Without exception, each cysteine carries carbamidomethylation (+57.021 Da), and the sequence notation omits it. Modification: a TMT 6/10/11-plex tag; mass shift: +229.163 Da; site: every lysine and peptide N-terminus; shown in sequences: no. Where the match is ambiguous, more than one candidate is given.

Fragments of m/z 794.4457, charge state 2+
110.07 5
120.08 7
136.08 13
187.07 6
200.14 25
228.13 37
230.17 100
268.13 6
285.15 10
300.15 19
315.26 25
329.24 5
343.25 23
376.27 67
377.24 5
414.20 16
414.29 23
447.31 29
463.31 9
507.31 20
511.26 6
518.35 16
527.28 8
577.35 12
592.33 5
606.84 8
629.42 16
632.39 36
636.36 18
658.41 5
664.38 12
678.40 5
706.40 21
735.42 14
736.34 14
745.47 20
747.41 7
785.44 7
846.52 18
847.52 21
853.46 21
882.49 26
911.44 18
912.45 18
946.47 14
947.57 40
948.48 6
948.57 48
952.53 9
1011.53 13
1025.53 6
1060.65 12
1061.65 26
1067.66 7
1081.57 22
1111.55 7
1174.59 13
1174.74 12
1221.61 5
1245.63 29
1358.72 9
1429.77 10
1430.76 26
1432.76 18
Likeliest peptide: IAYEFVEMK 0.99
Elemental formula: C69[13C]8H120N12[15N]2O19S
Precursor mass error: -1.0 ppm
Neutral mass: 1586.877 Da
Annotated peaks: imm. F = 120.08, imm. Y = 136.08, intact tag = 230.17, a(1) = 315.26, b(1) = 343.25, y(1) = 376.27, b(2) = 414.29, y(2) = 507.31, b(3) = 577.35, y(3) = 636.36, a(4) = 678.40, b(4) = 706.40, y(4) = 735.42, prec-H2O++ = 785.44, b(5) = 853.46, y(5) = 882.49, b(6) = 952.53, y(6) = 1011.53, b(7) = 1081.57, y(7) = 1174.59, y(8) = 1245.63

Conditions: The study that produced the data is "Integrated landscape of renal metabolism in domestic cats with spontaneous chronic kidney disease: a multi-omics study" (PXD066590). Sample species: Felis catus. Experimental condition: material: kidney cortex. Proteins were proteolysed with trypsin. Measurements were performed with Orbitrap Fusion Lumos as the instrument.